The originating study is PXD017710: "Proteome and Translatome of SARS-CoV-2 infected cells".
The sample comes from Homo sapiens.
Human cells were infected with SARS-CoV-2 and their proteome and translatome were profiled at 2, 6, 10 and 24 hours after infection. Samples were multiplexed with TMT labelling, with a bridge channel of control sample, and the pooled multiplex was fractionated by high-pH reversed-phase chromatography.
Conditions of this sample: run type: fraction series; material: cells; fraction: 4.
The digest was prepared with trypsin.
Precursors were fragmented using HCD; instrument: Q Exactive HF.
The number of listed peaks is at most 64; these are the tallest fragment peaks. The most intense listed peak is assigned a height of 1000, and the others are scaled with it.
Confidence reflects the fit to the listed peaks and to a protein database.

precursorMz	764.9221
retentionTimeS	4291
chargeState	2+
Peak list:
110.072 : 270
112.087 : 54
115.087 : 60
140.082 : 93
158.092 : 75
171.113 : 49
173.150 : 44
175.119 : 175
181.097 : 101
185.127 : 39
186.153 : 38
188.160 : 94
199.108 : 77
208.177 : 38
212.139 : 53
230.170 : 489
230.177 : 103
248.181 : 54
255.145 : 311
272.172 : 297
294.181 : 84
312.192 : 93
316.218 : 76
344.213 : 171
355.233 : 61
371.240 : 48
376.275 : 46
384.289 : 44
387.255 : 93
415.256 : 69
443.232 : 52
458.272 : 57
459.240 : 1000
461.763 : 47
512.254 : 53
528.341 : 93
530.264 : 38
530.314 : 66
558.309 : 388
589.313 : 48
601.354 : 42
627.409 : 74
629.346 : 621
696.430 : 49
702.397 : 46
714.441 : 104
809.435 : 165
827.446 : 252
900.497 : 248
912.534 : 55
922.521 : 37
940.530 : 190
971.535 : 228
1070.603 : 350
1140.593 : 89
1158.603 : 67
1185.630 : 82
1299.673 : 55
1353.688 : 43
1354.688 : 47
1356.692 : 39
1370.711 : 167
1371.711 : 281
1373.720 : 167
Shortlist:
#1 [TMT6plex]-NDVAPTLMSVPR | near certain, 99%
Theoretical neutral mass: 1527.8282 Da
Share of listed intensity explained: 72%
From protein: Cadherin-1 (CDH1, P12830)
Organism: Homo sapiens
Order not fixed by the main ion series: P5-T6
Marked peaks: 112.087 is immonium R-NH3 | 158.092 is y1-NH3+ | 171.113 is VA internal | 175.119 is y1+ | 181.097 is PT-H2O internal | 199.108 is PT internal | 230.170 is tag ion | 255.145 is y2-NH3+ | 272.172 is y2+ | 294.181 is PTL-H2O internal | 312.192 is PTL internal | 316.218 is a1+ | 344.213 is b1+ | 371.240 is y3+ | 443.232 is PTLM internal | 458.272 is y4+ | 459.240 is b2+ | 530.264 is PTLMS internal | 530.314 is a3+ | 558.309 is b3+ | 589.313 is y5+ | 601.354 is a4+ | 629.346 is b4+ | 702.397 is y6+ | 809.435 is b6-H2O+ | 827.446 is b6+ | 900.497 is y8+ | 912.534 is a7+ | 922.521 is b7-H2O+ | 940.530 is b7+ | 971.535 is y9+ | 1070.603 is y10+ | 1140.593 is b9-H2O+ | 1158.603 is b9+ | 1185.630 is y11+